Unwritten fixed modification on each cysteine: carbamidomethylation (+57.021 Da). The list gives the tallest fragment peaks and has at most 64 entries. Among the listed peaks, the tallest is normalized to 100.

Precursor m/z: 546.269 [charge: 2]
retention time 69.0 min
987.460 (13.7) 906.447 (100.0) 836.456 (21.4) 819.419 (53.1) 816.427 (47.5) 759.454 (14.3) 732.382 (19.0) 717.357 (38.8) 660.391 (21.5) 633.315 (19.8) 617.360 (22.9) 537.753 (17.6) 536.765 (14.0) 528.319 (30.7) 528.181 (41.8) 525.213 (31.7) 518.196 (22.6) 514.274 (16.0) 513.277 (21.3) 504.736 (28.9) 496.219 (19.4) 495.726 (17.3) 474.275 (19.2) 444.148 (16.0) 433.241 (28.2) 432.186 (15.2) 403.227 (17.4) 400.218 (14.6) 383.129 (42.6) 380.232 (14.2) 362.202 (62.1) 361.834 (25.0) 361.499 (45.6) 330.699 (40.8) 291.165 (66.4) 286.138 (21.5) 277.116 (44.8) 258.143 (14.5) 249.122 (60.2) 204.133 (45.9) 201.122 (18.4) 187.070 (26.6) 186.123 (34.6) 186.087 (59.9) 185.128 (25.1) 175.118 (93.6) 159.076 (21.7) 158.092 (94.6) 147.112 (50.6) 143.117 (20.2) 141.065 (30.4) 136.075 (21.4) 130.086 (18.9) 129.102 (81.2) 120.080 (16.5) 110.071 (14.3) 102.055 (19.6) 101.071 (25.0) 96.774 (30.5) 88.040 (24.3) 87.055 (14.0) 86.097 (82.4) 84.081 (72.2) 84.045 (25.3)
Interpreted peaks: 175.118 (y1), 403.227 (y3), 617.360 (y5), 732.382 (y6), 819.419 (y7), 906.447 (y8), 186.087 (b2), 87.055 (a1), 158.092 (a2), 537.753 (prec-NH3^2), 84.045 (immonium E-H2O), 86.097 (immonium L/I), 88.040 (immonium D), 102.055 (immonium E)
Possible sequences:
  NASSDTIVER - 0.99
Chemical formula: C43H74N14O19 | Cleavages seen: 6 of 9 | Observed mass: 1090.523 Da | Specificity: one end was not made by the enzyme

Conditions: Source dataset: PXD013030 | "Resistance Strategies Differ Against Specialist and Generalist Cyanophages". The digest was prepared with trypsin. Instrument = Q Exactive; fragmentation = HCD.